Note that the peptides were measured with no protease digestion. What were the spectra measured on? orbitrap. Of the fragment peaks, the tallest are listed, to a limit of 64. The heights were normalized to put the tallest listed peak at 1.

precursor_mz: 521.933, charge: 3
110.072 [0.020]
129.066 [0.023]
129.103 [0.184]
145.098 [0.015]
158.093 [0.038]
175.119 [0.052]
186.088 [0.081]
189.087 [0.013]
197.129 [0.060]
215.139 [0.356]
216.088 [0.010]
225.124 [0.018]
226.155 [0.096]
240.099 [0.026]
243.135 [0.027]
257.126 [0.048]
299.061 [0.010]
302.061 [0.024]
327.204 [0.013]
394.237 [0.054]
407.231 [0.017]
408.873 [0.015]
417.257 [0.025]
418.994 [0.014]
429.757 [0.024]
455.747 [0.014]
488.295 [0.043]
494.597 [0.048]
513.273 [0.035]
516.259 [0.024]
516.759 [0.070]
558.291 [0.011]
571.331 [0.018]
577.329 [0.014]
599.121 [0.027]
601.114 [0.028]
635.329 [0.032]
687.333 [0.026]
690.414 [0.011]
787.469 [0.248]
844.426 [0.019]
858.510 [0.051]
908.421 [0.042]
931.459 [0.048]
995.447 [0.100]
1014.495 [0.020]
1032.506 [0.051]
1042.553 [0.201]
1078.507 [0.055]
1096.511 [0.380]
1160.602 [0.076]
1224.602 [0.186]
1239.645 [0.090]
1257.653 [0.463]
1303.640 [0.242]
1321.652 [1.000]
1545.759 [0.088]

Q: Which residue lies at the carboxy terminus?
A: Arginine, symbol R.

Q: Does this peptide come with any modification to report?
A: Yes, it carries oxidation on M10.

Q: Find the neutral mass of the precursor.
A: 1562.777 Da, found by subtracting 1.00728 from the m/z and multiplying the difference by 3.

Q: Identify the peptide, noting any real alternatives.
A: EIPKTSGSEM(+15.99)ANKR
Posterior probability: 99%
Competing matches: none

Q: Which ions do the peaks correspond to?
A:
  1321.652 y12+
  1257.653 y12-CH4SO+
  1096.511 y10+
  215.139 a2+
  1303.640 y12-H2O+
  1224.602 y11+
  995.447 y9+
  226.155 int(PK)
  186.088 int(AN)
  1160.602 y11-CH4SO+
  1078.507 y10-H2O+
  175.119 y1+
  1032.506 y10-CH4SO+
  931.459 y9-CH4SO+
  488.295 y4+
  908.421 y8+
  158.093 y1-NH3+
  635.329 y5+
  243.135 b2+
  417.257 y3+
  516.259 parent-NH3+++
  844.426 y8-CH4SO+
  571.331 y5-CH4SO+
  225.124 b2-H2O+
  408.873 y11+++
  189.087 int(TS)
  327.204 int(PKT)
  558.291 int(PKTSGS)